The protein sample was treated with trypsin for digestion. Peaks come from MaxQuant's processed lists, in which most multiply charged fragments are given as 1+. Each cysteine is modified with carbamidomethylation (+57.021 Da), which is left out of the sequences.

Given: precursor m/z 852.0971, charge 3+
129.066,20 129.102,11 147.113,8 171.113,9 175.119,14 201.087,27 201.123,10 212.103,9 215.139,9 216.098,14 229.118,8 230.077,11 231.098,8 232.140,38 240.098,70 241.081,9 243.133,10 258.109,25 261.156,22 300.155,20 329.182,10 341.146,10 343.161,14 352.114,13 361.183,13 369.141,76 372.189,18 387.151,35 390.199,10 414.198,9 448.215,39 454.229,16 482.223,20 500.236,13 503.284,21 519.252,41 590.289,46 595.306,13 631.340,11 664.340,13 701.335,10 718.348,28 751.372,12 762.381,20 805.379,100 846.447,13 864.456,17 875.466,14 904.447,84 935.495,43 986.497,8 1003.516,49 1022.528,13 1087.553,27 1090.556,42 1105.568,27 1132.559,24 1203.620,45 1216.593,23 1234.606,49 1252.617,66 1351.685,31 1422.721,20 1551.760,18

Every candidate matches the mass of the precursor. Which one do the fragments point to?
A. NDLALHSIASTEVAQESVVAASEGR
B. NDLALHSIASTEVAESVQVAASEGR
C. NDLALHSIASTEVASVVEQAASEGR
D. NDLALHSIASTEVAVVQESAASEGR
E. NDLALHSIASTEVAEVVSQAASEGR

E; NDLALHSIASTEVAEVVSQAASEGR.

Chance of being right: 99%
Peak labels:
805.379: y8
904.447: y9
1252.617: b12
1234.606: b12-H2O
1003.516: y10
590.289: y6
935.495: b9
519.252: y5
448.215: y4
232.140: y2
1351.685: b13
718.348: y7
1105.568: b11-H2O
201.087: internal AE
1132.559: y11
300.155: internal DLA
1422.721: b14
1551.760: b15
864.456: b8
175.119: y1
343.161: b3
216.098: y4-NH3++
1022.528: b10
846.447: b8-H2O
361.183: y3
664.340: b6
751.372: b7
230.077: b2
201.123: internal SI
171.113: internal VA
414.198: b4
229.118: internal DL
986.497: y10-NH3
231.098: internal TE